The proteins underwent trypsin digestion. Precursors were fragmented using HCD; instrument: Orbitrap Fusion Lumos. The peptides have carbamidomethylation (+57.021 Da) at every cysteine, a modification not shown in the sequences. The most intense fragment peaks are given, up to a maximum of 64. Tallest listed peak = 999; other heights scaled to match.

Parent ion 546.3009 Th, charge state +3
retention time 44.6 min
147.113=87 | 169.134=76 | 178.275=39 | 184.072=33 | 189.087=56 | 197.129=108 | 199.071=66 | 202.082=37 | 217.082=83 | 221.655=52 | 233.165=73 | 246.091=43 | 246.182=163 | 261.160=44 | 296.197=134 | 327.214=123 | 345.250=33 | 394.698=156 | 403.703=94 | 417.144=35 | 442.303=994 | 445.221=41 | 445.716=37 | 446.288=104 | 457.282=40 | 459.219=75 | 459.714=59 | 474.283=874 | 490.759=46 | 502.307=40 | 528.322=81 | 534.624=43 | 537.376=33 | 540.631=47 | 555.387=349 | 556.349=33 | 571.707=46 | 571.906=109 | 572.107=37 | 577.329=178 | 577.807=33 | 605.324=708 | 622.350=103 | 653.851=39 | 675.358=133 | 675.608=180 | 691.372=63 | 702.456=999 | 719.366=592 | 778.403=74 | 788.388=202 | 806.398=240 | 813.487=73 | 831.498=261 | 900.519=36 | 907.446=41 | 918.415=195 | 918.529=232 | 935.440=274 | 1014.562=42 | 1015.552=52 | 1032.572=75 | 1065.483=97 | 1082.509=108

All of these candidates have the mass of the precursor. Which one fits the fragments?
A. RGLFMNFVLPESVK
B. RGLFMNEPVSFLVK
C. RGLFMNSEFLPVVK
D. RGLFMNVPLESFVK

Answer: C (RGLFMNSEFLPVVK).

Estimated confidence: 99%
Annotated peaks:
ion	m/z
y(1)	147.113
y(2)	246.182
y(3)	345.250
y(4)	442.303
y(4)++	221.655
y(5)	555.387
y(6)	702.456
y(7)	831.498
y(8)	918.529
y(9)	1032.572
b(3)	327.214
b(4)	474.283
b(5)	605.324
b(6)	719.366
b(7)	806.398
b(7)++	403.703
b(8)	935.440
b(9)	1082.509
y(7)-H2O	813.487
y(8)-H2O	900.519
y(9)-H2O	1014.562
y(9)-NH3	1015.552
b(7)-H2O	788.388
b(7)-H2O++	394.698
b(8)-NH3	918.415
b(8)-H2O++	459.219
b(8)-NH3++	459.714
b(9)-NH3	1065.483
a(4)	446.288
a(5)	577.329
a(6)	691.372
a(7)	778.403
a(8)	907.446
precursor-NH3+++	540.631
int(PV-CO)	169.134
int(NS-H2O)	184.072
int(SE-CO)	189.087
int(PV)	197.129
int(SE-H2O)	199.071
int(NS)	202.082
int(SE)	217.082
int(LF-CO)	233.165
int(MN)	246.091
int(LF)	261.160
int(PVV)	296.197
int(FLPV)	457.282